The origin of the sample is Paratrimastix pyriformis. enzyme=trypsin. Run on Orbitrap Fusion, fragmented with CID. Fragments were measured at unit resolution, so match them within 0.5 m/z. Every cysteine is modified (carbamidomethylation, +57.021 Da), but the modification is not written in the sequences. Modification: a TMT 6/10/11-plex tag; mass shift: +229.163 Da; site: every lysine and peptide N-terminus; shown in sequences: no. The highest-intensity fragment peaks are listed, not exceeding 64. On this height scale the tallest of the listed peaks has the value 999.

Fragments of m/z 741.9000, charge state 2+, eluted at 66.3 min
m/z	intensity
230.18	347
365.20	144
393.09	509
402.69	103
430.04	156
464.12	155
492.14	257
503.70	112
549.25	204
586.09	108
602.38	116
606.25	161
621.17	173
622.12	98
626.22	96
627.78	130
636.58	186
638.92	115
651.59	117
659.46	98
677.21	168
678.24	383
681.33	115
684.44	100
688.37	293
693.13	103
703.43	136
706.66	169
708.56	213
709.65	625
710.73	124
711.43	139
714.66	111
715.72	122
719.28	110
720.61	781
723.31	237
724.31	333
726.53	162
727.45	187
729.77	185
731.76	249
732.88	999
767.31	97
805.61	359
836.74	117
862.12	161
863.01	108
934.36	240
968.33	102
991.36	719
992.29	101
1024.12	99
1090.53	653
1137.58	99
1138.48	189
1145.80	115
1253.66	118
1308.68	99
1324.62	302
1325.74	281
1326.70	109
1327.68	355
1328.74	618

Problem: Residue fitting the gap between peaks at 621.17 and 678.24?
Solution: Gap of 57.07 observed, consistent with residue mass 57.02 for glycine (G).

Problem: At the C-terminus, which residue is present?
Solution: Residue: arginine (R).

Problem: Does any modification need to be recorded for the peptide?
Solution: The answer is no.

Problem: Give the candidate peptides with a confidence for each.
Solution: YVGGAQGPSVYR
Chance of being right: 0.99

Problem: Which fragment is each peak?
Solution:
m/z 365.20: a1
m/z 393.09: b1
m/z 464.12: a2
m/z 492.14: b2
m/z 549.25: b3
m/z 606.25: b4
m/z 621.17: y5
m/z 677.21: b5
m/z 678.24: y6
m/z 732.88: precursor-H2O^2+
m/z 934.36: y9
m/z 991.36: y10
m/z 992.29: y10 13C
m/z 1090.53: y11
m/z 1308.68: b11

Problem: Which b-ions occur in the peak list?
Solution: b1, b2, b3, b4, b5 and b11.

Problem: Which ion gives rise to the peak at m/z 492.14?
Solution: The m/z 492.14 peak is b2, meaning the first 2 residues (YV), charge 1+.